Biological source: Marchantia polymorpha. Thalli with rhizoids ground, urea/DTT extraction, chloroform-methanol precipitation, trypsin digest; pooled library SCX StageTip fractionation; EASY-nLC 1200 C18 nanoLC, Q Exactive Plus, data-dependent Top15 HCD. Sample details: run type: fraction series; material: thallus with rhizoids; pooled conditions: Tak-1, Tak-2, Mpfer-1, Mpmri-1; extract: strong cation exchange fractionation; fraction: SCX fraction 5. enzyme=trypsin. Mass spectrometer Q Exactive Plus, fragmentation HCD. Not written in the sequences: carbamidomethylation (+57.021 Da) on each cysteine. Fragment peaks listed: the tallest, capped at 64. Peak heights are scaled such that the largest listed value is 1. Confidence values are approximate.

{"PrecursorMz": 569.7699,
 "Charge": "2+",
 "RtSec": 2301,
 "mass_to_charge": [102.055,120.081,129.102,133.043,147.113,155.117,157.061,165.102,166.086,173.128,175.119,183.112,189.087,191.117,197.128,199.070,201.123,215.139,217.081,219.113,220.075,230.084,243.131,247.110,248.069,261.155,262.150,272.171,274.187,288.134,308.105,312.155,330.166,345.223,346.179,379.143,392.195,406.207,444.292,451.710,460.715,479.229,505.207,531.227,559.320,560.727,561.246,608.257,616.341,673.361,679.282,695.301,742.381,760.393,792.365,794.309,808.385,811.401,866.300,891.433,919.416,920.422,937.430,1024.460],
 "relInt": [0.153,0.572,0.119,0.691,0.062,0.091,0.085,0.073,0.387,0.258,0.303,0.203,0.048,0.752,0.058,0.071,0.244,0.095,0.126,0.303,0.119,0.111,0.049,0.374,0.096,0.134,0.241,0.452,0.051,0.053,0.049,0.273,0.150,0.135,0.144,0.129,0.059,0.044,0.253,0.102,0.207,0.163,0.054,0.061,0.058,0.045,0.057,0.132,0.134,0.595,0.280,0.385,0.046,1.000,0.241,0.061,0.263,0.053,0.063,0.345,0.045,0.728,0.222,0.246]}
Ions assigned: 760.393: y8, 191.117: a2, 920.422: y9, 133.043: imm. C(cam), 673.361: y7, 120.081: imm. F, 219.113: b2, 175.119: y1, 444.292: y4, 460.715: y9++, 345.223: y3, 616.341: y6, 379.143: b3, 220.075: internal-CS-CO, 451.710: y9-H2O++, 248.069: internal-CS, 794.309: b8, 559.320: y5, 274.187: y2, 308.105: internal-FC, 742.381: y8-H2O
Proposed peptide: AFCSGGDVAVR, 0.99
Mods: only the fixed ones
Monoisotopic mass: 1137.5237 Da
Intensity explained: 48%
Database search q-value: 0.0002
Protein match: 1,4-dihydroxy-2-naphthoyl-CoA synthase (AXG93_4877s1190, A0A176WE74)
Taxon: Marchantia polymorpha
Residues the ladder does not order: A1-F2
Further peaks fit a co-eluting peptide: VM[+15.9949]VIACADSR/2 at m/z 569.27, with 247.110: b2, 262.150: y2, 346.179: b3, 679.282: y6, 792.365: y7, 891.433: y8